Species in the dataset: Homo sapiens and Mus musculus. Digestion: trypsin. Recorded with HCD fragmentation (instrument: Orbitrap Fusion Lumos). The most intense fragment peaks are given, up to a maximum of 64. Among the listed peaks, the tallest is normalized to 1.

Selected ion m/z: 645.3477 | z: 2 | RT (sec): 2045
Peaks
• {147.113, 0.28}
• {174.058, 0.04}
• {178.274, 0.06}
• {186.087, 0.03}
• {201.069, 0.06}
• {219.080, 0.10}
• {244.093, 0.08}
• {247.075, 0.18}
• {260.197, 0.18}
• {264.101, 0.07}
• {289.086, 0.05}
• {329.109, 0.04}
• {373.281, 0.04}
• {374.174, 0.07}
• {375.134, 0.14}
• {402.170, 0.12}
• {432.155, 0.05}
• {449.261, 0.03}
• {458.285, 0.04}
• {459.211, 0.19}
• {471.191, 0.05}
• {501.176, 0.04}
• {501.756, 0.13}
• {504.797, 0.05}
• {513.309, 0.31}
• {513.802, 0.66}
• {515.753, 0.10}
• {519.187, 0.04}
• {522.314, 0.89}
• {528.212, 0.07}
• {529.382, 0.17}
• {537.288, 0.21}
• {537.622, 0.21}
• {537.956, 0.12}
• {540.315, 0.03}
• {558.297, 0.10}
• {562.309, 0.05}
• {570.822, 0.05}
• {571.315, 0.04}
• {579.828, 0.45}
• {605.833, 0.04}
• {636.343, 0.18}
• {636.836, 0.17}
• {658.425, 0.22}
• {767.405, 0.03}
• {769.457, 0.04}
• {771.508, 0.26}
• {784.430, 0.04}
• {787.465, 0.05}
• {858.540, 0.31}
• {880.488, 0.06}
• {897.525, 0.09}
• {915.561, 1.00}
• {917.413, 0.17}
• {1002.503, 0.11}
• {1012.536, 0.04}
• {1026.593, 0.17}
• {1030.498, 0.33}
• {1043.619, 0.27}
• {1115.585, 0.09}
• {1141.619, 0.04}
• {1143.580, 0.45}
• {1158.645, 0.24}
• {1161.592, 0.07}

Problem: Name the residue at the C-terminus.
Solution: Lysine, K.

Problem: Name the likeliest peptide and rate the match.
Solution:
1. MDQGSIERILK | confident, 99%

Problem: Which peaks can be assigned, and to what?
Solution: 147.113 -> y1; 186.087 -> int(QG); 219.080 -> a2; 244.093 -> int(DQ); 247.075 -> b2; 260.197 -> y2; 373.281 -> y3; 375.134 -> b3; 432.155 -> b4; 458.285 -> y8^2; 459.211 -> b8^2; 501.176 -> b5-H2O; 513.309 -> y9-H2O^2; 513.802 -> y9-NH3^2; 515.753 -> b9^2; 519.187 -> b5; 522.314 -> y9^2; 529.382 -> y4; 570.822 -> y10-H2O^2; 571.315 -> y10-NH3^2; 579.828 -> y10^2; 636.343 -> parent-H2O^2; 636.836 -> parent-NH3^2; 658.425 -> y5; 771.508 -> y6; 858.540 -> y7; 915.561 -> y8; 917.413 -> b8; 1002.503 -> a9; 1026.593 -> y9-NH3; 1030.498 -> b9; 1043.619 -> y9; 1115.585 -> a10; 1141.619 -> y10-NH3; 1143.580 -> b10; 1158.645 -> y10